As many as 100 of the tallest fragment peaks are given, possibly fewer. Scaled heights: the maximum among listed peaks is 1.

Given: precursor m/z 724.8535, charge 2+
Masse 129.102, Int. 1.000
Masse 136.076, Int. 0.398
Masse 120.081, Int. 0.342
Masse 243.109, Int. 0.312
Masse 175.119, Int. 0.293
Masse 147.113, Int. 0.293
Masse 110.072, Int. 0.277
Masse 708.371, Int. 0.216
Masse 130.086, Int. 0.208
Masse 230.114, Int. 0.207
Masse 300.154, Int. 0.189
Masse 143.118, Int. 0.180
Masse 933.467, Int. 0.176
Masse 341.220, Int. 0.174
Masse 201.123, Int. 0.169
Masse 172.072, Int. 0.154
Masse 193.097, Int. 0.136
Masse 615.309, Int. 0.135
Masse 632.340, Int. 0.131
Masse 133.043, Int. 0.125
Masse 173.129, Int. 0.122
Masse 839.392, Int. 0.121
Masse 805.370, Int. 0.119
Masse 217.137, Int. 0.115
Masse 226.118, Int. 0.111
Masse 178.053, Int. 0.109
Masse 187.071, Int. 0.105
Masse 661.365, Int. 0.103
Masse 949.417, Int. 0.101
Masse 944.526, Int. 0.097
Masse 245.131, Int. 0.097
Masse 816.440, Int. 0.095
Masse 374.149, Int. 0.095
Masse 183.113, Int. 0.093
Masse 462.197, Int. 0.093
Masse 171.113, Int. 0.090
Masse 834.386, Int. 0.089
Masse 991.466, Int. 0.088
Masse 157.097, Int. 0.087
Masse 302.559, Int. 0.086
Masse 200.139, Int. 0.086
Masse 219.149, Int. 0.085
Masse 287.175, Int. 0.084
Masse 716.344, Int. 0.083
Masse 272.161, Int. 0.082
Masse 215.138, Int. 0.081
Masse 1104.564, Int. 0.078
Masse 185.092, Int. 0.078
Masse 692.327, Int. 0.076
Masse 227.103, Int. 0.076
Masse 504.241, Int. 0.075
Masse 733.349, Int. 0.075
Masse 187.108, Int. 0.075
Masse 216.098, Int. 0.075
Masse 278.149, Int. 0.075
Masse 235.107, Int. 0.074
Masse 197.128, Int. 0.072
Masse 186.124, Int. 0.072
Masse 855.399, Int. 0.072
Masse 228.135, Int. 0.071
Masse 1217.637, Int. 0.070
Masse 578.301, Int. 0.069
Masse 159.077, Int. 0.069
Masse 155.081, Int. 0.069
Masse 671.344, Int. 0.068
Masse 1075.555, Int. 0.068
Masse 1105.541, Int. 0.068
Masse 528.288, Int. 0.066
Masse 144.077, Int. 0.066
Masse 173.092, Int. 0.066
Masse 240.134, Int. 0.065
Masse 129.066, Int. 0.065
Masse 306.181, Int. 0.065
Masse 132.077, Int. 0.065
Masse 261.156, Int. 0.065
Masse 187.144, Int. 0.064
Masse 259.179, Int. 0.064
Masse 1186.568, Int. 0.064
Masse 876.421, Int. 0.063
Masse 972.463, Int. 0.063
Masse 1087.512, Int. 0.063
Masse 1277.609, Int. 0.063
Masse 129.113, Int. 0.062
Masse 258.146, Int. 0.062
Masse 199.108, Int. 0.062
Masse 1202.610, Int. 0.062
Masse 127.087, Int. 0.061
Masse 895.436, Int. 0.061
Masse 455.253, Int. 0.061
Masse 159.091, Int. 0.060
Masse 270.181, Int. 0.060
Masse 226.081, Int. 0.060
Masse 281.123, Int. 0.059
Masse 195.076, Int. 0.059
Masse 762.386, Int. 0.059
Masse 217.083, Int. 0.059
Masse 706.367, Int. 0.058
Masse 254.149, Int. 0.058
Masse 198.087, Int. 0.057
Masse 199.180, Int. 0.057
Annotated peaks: [(147.113, "y1"), (261.156, "y2"), (504.241, "y4"), (632.340, "y5"), (944.526, "y8"), (1075.555, "y9"), (172.072, "b1"), (243.109, "b2"), (374.149, "b3"), (129.102, "y1-H2O"), (130.086, "y1-NH3"), (615.309, "y5-NH3"), (226.081, "b2-NH3"), (144.077, "a1"), (716.344, "parent-NH3²⁺")]
Best candidate: (carb)-QAMMQALKDQNK, strong
Modifications: carbamylation on the N-terminus; Molecular formula: C58H101N19O20S2; Precursor mass error: +0.9 ppm; Bonds covered: 8 of 11; Protein match: Histone H2A.V (GEV33_007391, A0A8J6HIE2); Residues: 1118-1129; Precursor neutral mass: 1447.692 Da

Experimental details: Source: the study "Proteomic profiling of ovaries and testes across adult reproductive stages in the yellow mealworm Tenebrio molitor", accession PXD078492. This one is from Tenebrio molitor. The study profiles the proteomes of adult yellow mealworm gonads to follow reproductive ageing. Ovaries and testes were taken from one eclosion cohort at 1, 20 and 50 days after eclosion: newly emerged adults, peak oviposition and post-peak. Conditions of this sample: material: ovary; time: 1 days post-eclosion. The peptides come from proteins digested with trypsin. Fragmentation: HCD; instrument: Q Exactive HF.